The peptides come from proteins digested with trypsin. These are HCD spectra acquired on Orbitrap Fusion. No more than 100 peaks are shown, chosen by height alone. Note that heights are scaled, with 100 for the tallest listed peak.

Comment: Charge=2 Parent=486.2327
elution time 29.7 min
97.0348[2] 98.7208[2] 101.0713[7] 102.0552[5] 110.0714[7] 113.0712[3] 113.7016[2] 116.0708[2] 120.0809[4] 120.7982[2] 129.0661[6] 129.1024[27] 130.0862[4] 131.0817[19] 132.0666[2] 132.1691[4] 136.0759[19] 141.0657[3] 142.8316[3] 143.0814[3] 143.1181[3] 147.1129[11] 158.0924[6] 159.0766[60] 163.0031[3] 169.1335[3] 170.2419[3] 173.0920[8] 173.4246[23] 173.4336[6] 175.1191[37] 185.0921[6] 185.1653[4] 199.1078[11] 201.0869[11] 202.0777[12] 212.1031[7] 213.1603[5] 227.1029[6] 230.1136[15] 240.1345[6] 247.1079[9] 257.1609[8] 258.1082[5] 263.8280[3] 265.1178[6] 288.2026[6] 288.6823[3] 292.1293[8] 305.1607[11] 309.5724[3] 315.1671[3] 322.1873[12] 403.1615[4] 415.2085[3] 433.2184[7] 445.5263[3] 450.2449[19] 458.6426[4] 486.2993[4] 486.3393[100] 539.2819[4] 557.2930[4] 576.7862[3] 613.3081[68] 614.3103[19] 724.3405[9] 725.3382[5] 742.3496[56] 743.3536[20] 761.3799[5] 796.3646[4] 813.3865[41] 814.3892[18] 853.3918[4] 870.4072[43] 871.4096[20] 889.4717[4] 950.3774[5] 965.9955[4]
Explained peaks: 175.1191 y1, 322.1873 y2, 450.2449 y3, 613.3081 y4, 742.3496 y5, 813.3865 y6, 870.4072 y7, 159.0766 b2, 230.1136 b3, 158.0924 y1-NH3, 305.1607 y2-NH3, 433.2184 y3-NH3, 724.3405 y5-H2O, 796.3646 y6-NH3, 853.3918 y7-NH3, 141.0657 b2-H2O, 212.1031 b3-H2O, 131.0817 a2, 129.0661 int. GA, 173.0920 int. AE-CO, 201.0869 int. AE, 258.1082 int. GAE, 292.1293 int. YQ, 101.0713 imm(Q), 102.0552 imm(E), 120.0809 imm(F), 136.0759 imm(Y), 614.3103 y4+i, 725.3382 y5-H2O+i, 743.3536 y5+i, 814.3892 y6+i, 871.4096 y7+i
Proposed sequence: TGAEYQFR
Confidence in the match: confident
Other candidates: n/a
Modifications: none | Calculated mass: 970.4508 Da | Precursor mass error: +0.0 ppm | Explained intensity: 62% | Backbone bonds with an ion: 7 of 7 | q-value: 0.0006 | Neutral mass: 970.451 Da